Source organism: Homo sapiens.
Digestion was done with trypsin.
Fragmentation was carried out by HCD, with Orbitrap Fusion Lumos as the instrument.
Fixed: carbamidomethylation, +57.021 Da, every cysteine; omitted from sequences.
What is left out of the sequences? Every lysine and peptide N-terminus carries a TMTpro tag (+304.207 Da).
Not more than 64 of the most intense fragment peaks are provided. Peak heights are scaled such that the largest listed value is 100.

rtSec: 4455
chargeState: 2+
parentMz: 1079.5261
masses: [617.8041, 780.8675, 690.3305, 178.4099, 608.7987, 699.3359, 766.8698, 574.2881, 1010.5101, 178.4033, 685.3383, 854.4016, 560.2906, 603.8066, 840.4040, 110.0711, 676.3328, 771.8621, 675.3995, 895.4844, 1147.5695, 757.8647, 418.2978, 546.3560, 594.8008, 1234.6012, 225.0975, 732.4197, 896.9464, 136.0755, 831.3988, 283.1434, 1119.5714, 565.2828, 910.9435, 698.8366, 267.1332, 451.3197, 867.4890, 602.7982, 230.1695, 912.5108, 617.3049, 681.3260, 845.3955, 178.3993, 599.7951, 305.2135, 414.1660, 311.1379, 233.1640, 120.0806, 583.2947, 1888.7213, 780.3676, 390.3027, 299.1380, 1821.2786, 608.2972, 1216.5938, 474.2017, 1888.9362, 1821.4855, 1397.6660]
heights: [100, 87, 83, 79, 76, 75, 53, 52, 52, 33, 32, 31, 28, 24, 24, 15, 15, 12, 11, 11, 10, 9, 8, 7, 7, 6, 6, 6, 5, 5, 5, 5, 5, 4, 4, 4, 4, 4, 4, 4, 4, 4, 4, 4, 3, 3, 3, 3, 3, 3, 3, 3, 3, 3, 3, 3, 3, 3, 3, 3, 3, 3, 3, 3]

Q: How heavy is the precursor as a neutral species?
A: Subtract 1.00728 from the m/z and multiply the result by 2: 2157.038 Da.

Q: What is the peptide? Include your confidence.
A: {"LQEGYDHSYYFIATF": 0.99}

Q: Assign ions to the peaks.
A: 267.13 y2, 418.30 b1, 546.36 b2, 675.40 b3, 732.42 b4, 895.48 b5, 1010.51 b6, 1147.57 b7, 574.29 b7^2+, 1234.60 b8, 617.80 b8^2+, 1397.67 b9, 699.34 b9^2+, 780.87 b10^2+, 854.40 b11^2+, 910.94 b12^2+, 565.28 b7-H2O^2+, 1216.59 b8-H2O, 608.80 b8-H2O^2+, 690.33 b9-H2O^2+, 771.86 b10-H2O^2+, 845.40 b11-H2O^2+, 390.30 a1, 867.49 a5, 1119.57 a7, 225.10 int(HS), 283.14 int(YF-CO), 311.14 int(YF), 414.17 int(SYY), 474.20 int(YYF), 110.07 Imm-H, 120.08 Imm-F, 136.08 Imm-Y, 305.21 tag ion

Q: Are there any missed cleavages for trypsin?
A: No missed sites.

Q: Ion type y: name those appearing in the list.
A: y2.

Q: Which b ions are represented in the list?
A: b1, b2, b3, b4, b5, b6, b7, b8, b9, b10, b11 and b12.